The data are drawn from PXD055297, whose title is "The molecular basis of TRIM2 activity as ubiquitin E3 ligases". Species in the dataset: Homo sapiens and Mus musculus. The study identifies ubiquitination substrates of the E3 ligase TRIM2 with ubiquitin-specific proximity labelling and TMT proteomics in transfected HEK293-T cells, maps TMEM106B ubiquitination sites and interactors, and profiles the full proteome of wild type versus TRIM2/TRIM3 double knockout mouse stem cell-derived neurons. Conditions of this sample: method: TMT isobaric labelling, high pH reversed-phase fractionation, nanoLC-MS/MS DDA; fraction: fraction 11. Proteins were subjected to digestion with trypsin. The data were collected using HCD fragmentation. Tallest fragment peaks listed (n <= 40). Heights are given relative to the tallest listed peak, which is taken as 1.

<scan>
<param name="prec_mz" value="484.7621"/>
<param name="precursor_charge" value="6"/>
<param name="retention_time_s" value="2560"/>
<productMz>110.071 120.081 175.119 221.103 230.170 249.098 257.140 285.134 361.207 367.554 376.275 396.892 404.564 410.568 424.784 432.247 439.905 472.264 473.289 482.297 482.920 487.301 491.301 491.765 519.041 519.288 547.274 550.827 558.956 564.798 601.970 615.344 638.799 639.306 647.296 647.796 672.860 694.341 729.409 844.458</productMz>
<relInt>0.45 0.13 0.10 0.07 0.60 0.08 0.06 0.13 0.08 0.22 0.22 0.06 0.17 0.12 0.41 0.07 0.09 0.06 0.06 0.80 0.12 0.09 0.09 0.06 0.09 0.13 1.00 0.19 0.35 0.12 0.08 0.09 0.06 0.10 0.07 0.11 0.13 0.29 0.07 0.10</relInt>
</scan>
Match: (+229.16)-MADFHK(+229.16)EELDEHDK(+229.16)DK(+229.16), 99%
Formula: C116[13C]16H207N27[15N]4O39S
Theoretical neutral mass: 2902.5306 Da
Precursor mass error: -0.6 ppm
Matched intensity: 81%
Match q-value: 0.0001
Source protein: Thyroid hormone receptor-associated protein 3 (Thrap3, Q569Z6)
Protein's organism: Mus musculus
Residues whose order the peaks leave open: H5-K6
Fragment ions:
ion	m/z
imm H	110.071
imm F	120.081
whole tag	230.170
internal-FH-CO	257.140
internal-FH	285.134
b1	361.207
y5³⁺	367.554
y1	376.275
b6³⁺	396.892
y6³⁺	410.568
y3²⁺	424.784
b2	432.247
b7³⁺	439.905
y2-H2O	473.289
y4²⁺	482.297
b8³⁺	482.920
y2	491.301
b3	547.274
y5²⁺	550.827
b10³⁺	558.956
b11³⁺	601.970
y6²⁺	615.344
y7²⁺	672.860
b4	694.341
y8²⁺	729.409